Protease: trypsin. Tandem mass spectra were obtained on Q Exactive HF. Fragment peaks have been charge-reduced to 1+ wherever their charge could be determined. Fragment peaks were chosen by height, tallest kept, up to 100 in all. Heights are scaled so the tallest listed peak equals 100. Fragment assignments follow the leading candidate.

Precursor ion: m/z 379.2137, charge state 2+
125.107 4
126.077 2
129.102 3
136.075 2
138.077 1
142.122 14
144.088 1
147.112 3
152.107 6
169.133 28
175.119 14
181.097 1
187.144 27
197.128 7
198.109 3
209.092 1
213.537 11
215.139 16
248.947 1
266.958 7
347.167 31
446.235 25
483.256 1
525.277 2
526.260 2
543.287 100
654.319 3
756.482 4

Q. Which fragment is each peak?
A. 175.119 -> y(1) +R, 347.167 -> y(3) +GD, 446.235 -> y(4) +V, 543.287 -> y(5) +P, 215.139 -> b(2) +LT, 525.277 -> y(5)-H2O, 526.260 -> y(5)-NH3, 197.128 -> b(2)-H2O, 187.144 -> a(2)

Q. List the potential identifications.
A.
1) LTPVGDR [very high, 98%]

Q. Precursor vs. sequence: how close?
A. Against the calculated m/z of 379.2138, the error is -0.2 ppm.

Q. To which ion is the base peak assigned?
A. The annotation at m/z 543.287 is y(5), which stands for the last 5 residues (PVGDR), charge 1+.

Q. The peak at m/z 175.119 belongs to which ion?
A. The signal at m/z 175.119 corresponds to y(1), namely the last residue (R), charge 1+.